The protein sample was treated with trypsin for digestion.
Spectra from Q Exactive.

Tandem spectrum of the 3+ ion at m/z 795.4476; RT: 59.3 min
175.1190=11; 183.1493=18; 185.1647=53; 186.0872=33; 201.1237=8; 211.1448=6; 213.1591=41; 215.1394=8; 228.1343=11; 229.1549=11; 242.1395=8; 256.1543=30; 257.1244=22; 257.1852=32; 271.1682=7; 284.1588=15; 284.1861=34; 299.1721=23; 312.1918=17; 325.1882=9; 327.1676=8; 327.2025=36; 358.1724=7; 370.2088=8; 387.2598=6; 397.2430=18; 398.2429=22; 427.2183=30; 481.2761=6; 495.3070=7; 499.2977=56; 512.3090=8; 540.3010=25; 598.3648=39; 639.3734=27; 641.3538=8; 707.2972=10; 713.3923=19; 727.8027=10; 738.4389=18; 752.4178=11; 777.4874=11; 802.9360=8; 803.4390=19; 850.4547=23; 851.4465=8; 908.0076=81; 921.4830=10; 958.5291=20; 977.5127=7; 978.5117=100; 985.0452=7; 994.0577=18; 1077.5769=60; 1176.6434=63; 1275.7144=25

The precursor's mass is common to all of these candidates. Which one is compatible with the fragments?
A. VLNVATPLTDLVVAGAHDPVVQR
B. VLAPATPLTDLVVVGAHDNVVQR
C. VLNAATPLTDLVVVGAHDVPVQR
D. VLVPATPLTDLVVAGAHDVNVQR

C, namely VLNAATPLTDLVVVGAHDVPVQR.

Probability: 99%
Annotated peaks: 175.1190 (y1+), 499.2977 (y4+), 598.3648 (y5+), 713.3923 (y6+), 850.4547 (y7+), 921.4830 (y8+), 978.5117 (y9+), 1077.5769 (y10+), 1176.6434 (y11+), 1275.7144 (y12+), 752.4178 (y14++), 802.9360 (y15++), 908.0076 (y17++), 958.5291 (y18++), 994.0577 (y19++), 213.1591 (b2+), 327.2025 (b3+), 398.2429 (b4+), 985.0452 (y19-H2O++), 185.1647 (a2+), 183.1493 (internal PL-CO), 186.0872 (internal NA), 211.1448 (internal PL), 215.1394 (internal LT), 228.1343 (internal LN), 257.1244 (internal NAA), 299.1721 (internal LNA), 312.1918 (internal TPL), 325.1882 (internal PVQ), 358.1724 (internal NAAT), 370.2088 (internal LNAA), 427.2183 (internal PLTD), 540.3010 (internal PLTDL), 639.3734 (internal PLTDLV)